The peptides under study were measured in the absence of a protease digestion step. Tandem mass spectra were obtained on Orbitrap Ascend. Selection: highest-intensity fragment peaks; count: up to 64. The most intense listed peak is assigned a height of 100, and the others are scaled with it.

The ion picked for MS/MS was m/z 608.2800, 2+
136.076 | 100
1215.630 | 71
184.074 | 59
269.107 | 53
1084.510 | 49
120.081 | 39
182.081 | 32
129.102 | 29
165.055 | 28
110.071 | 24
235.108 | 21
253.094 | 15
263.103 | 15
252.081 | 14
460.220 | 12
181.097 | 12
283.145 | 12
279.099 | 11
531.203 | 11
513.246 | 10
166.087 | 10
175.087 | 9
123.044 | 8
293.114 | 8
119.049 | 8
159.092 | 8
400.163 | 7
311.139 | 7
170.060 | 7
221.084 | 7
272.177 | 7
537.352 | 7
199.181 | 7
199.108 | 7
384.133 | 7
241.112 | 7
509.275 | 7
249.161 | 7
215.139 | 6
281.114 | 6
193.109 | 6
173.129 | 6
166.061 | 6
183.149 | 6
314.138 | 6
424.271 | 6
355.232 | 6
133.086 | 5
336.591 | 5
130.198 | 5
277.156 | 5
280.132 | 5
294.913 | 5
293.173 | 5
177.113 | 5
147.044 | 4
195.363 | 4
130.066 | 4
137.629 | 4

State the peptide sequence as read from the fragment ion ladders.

The 2+ precursor ion, m/z 608.2800, has neutral mass 1214.545 Da.

For the y series, read from the C-terminus and start from water plus a proton (19.018):
y1 166.087: +147.069 = F
y2 281.114: +115.027 = D
y ion 1084.510: +803.396 = a stretch that the mass alone does not identify
From: last y ion; to: whole peptide (MH+); difference: 131.04 = M

b series from the N-terminal end, starting value H+ (1.007):
b2 269.107: +268.100 = possibly H + M
b3 384.133: +115.026 = D
b4 531.203: +147.070 = F

Across the two ladders, b 269.107 to the complement of y 1084.510: 137.06 = H
Across the two ladders, b 531.203 to the complement of y 281.114: 404.24 = a stretch that the mass alone does not identify

Result: MHDF[gap 404.24]DF, incomplete where a mass is shown.

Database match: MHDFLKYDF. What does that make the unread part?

The gap of 404.24 is LKY, calculated 404.242.
Calculated mass 1214.543 Da; observed 1214.545 Da.

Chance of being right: 0.99
Interpreted peaks: 110.071 [imm(H)] | 120.081 [imm(F)] | 136.076 [imm(Y)] | 166.087 [y1] | 241.112 [a2] | 263.103 [y2-H2O] | 269.107 [b2] | 281.114 [y2] | 384.133 [b3] | 400.163 [int. HDF] | 513.246 [int. HDFL] | 531.203 [b4] | 1084.510 [y8]